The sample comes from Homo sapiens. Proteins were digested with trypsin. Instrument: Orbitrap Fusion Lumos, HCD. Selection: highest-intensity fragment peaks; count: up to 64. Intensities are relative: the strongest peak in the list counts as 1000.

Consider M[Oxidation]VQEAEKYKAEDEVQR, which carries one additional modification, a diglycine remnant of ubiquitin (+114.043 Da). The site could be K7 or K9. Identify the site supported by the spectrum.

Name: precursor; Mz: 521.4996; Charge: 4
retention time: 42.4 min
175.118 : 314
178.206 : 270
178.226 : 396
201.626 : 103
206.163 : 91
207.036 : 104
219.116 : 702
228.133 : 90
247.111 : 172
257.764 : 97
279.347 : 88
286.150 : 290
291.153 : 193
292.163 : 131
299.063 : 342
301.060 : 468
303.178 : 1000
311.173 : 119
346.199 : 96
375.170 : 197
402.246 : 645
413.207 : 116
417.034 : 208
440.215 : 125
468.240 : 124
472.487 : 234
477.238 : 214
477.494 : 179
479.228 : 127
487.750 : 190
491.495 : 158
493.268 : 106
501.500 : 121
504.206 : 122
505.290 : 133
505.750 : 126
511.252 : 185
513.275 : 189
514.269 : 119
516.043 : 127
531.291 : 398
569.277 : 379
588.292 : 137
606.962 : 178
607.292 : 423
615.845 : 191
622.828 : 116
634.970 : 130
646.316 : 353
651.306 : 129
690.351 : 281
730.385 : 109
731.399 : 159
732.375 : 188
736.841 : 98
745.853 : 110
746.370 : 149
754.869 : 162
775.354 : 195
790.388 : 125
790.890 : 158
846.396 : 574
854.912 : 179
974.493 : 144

So it is K7: M[Oxidation]VQEAEK[GG]YKAEDEVQR. The modification must be on K7, not on K9, to fit y8 2+ at 487.750, y9 2+ at 569.277 and y8 at 974.493.

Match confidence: 0.99
Peaks accounted for: 175.118 -> y1, 201.626 -> y3 2+, 219.116 -> a2, 228.133 -> VQ internal, 247.111 -> b2, 286.150 -> y2-NH3, 292.163 -> YK internal, 303.178 -> y2, 311.173 -> b3-CH4SO, 375.170 -> b3, 402.246 -> y3, 413.207 -> b9 3+, 440.215 -> b4-CH4SO, 479.228 -> y8-NH3 2+, 487.750 -> y8 2+, 504.206 -> b4, 511.252 -> b5-CH4SO, 513.275 -> y4-H2O, 514.269 -> y4-NH3, 531.291 -> y4, 569.277 -> y9 2+, 646.316 -> y5, 690.351 -> y10 2+, 745.853 -> y11-H2O 2+, 746.370 -> y11-NH3 2+, 754.869 -> y11 2+, 775.354 -> y6, 790.388 -> y12 2+, 790.890 -> y12 2+ isotope, 846.396 -> y7, 854.912 -> y13 2+, 974.493 -> y8